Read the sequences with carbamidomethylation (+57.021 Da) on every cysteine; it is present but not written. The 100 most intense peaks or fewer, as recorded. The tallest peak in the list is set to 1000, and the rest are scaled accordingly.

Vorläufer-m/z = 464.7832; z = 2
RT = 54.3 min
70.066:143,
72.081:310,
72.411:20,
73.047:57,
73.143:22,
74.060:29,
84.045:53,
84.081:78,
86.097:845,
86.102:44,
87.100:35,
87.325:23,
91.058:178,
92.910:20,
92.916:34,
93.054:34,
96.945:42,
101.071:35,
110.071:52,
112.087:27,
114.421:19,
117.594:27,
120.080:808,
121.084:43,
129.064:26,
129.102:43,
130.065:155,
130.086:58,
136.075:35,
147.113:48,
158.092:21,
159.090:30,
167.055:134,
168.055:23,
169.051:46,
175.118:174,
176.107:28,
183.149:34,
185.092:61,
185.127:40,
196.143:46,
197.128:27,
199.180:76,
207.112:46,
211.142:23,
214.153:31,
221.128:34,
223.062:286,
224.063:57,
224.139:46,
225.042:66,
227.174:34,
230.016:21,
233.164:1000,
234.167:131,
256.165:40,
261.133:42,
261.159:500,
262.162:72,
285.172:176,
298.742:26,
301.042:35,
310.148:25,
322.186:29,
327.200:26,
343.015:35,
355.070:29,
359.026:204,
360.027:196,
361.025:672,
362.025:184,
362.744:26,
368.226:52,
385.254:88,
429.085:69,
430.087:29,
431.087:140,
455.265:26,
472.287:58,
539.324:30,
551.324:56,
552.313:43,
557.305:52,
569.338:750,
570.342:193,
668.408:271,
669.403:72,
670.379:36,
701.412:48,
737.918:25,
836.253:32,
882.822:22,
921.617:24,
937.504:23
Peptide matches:
#1 FIVPSPIR (prob. 0.99)
Modifications: none; Explained intensity: 58%; Protein: Transcriptional regulator MraZ (mraZ, A0A0K2G8V8); Location: 16-23
Assignments:
* 70.066 = imm P
* 72.081 = imm V
* 86.097 = imm L/I
* 87.100 = imm L/I iso1
* 112.087 = imm R-NH3
* 120.080 = imm F
* 121.084 = imm F iso1
* 158.092 = y1-NH3
* 175.118 = y1
* 183.149 = int(PI-CO)
* 185.092 = int(PS)
* 197.128 = int(VP)
* 211.142 = int(PI)
* 233.164 = a2
* 234.167 = a2 iso1
* 261.159 = b2
* 262.162 = b2 iso1
* 285.172 = y5++
* 368.226 = y3-NH3
* 385.254 = y3
* 472.287 = y4
* 551.324 = y5-H2O
* 552.313 = y5-NH3
* 569.338 = y5
* 570.342 = y5 iso1
* 668.408 = y6

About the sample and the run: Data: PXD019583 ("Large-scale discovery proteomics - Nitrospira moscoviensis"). Taxon: Nitrospira moscoviensis. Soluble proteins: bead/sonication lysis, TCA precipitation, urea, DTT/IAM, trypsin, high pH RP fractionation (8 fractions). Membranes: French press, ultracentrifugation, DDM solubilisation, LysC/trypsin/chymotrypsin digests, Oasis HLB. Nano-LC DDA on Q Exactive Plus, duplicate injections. The sample: run type: fraction series; strain: M-1; genome: NZ_CP011801.1; material: cells; medium: NOB mineral salts medium with nitrite; setting: membrane bioreactor, steady state; extract: soluble protein fraction, high pH reversed-phase fractionated; fraction: high pH fraction 8. Digestion enzyme: trypsin.